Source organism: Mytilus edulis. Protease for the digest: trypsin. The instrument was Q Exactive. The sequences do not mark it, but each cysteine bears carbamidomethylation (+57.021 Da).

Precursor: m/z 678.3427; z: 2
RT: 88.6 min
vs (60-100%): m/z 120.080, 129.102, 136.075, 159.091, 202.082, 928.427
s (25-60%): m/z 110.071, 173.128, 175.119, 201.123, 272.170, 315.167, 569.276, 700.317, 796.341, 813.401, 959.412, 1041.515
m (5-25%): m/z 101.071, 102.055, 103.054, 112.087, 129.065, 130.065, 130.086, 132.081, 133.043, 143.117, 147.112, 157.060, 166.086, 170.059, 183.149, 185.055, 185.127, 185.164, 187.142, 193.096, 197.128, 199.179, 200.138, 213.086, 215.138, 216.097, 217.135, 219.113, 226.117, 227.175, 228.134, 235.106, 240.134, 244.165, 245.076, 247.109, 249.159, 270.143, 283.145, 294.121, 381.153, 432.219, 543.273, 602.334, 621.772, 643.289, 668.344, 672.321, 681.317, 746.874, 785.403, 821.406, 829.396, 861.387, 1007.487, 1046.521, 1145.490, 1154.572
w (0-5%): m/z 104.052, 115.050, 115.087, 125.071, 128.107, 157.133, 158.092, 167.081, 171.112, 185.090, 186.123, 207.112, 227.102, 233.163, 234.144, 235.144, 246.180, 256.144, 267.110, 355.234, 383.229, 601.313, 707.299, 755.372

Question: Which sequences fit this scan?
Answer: SNLLDIMHQER (confidence 99%)

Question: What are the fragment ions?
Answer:
  175.119 y1
  432.219 y3
  569.276 y4
  700.317 y5
  813.401 y6
  928.427 y7
  1041.515 y8
  202.082 b2
  315.167 b3
  543.273 b5
  158.092 y1-NH3
  185.055 b2-NH3
  101.071 imm. Q
  102.055 imm. E
  104.052 imm. M
  110.071 imm. H
  112.087 imm. R-NH3

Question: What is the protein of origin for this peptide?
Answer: VMP1 (MEDL_18461, A0A8S3RAM0), residues 81 to 91; the same sequence is also encoded elsewhere (other genes: 1).

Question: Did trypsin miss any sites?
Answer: It has none.

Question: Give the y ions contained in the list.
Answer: y1, y3, y4, y5, y6, y7 and y8.

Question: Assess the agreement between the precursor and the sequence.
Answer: Since the calculated m/z is 678.3404, the error works out to +3.3 ppm.